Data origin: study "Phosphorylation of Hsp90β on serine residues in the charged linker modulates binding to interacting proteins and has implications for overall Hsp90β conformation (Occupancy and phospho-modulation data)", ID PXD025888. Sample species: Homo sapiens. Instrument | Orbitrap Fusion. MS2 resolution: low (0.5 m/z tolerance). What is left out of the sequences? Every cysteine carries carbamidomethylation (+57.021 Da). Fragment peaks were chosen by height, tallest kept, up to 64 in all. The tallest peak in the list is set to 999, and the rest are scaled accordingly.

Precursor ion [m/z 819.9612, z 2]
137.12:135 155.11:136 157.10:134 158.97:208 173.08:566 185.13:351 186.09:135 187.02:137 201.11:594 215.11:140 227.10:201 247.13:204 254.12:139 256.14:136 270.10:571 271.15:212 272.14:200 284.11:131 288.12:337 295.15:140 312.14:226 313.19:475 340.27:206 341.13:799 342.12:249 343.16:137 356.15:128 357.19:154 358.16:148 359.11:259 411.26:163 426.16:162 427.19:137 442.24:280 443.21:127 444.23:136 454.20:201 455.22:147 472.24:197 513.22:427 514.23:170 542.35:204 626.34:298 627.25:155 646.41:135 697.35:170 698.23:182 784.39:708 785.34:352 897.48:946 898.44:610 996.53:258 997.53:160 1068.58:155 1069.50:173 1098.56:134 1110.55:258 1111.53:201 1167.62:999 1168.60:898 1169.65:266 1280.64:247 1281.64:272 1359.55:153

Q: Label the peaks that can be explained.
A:
155.11	y1 +K[Label:13C(6)15N(2)]
256.14	y2 +T
313.19	y3 +G
442.24	y4 +E
513.22	y5 +A
626.34	y6 +L
697.35	y7 +A
784.39	y8 +S
897.48	y9 +I
996.53	y10 +V
1110.55	y11 +N
1167.62	y12 +G
1280.64	y13 +L
201.11	b2 +SL
288.12	b3 +S
359.11	b4 +A
472.24	b5 +L
137.12	y1-H2O
295.15	y3-H2O
270.10	b3-H2O
341.13	b4-H2O
454.20	b5-H2O
173.08	a2
444.23	a5
514.23	y5 M+1
627.25	y6 M+1
785.34	y8 M+1
898.44	y9 M+1
997.53	y10 M+1
1111.53	y11 M+1
1168.60	y12 M+1

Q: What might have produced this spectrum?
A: SLSALGNVISALAEGTK[Label:13C(6)15N(2)] (very high, 99%)

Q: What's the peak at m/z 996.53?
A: The ion at m/z 996.53 is y10, corresponding to the last 10 residues (VISALAEGTK), charge 1+.

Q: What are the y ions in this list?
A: y1, y2, y3, y4, y5, y6, y7, y8, y9, y10, y11, y12 and y13.

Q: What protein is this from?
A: Kinesin heavy chain isoform 5A (KIF5A, Q12840), residues 258 to 274 (shared; other genes: 1).